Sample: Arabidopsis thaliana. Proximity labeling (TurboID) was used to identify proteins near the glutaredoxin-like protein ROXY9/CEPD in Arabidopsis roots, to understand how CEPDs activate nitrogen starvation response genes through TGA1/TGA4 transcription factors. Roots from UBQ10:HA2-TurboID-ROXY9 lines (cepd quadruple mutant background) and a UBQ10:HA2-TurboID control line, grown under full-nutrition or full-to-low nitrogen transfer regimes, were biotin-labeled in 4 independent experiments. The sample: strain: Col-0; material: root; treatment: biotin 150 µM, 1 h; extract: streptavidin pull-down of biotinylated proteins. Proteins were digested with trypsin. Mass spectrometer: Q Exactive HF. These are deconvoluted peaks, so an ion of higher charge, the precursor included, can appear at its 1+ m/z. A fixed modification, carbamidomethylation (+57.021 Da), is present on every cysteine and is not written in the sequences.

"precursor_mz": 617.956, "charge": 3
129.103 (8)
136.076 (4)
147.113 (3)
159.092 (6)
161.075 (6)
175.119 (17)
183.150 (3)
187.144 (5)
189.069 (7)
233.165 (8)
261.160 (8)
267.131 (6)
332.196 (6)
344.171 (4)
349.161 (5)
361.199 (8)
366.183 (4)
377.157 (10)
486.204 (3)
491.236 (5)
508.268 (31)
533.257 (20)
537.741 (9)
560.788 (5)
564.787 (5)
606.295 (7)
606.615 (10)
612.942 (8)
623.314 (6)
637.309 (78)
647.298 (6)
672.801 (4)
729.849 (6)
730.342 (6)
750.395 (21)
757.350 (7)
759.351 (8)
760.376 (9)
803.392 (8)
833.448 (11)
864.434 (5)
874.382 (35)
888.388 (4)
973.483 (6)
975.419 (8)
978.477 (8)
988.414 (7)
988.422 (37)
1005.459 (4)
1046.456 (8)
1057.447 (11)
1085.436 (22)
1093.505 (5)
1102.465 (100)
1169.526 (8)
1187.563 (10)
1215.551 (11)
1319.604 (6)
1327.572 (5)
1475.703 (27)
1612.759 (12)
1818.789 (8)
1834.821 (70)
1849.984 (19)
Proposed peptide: (pyro)-QQHRPEDNNIEFWR (firm)
Elemental formula: C81H114N26O25
Explained intensity: 61%
Bond coverage: 11 of 13
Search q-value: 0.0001
Order not fixed by the main ion series: Q1-Q2, P5-E6
Fragment matches: 1102.465 is b9; 637.309 is y4; 988.422 is b8; 874.382 is b7; 508.268 is y3; 1475.703 is y11; 1085.436 is b9-NH3; 750.395 is y5; 533.257 is b4; 175.119 is y1; 1612.759 is y12; 1215.551 is b10; 377.157 is b3; 759.351 is b6; 978.477 is y7; 361.199 is y2; 159.092 is immonium W; 267.131 is b4++; 1319.604 is y10; 349.161 is a3; 864.434 is y6; 1327.572 is b11-NH3; 1093.505 is y8; 491.236 is y3-NH3; 344.171 is y2-NH3; 672.801 is b11++; 486.204 is b8-NH3++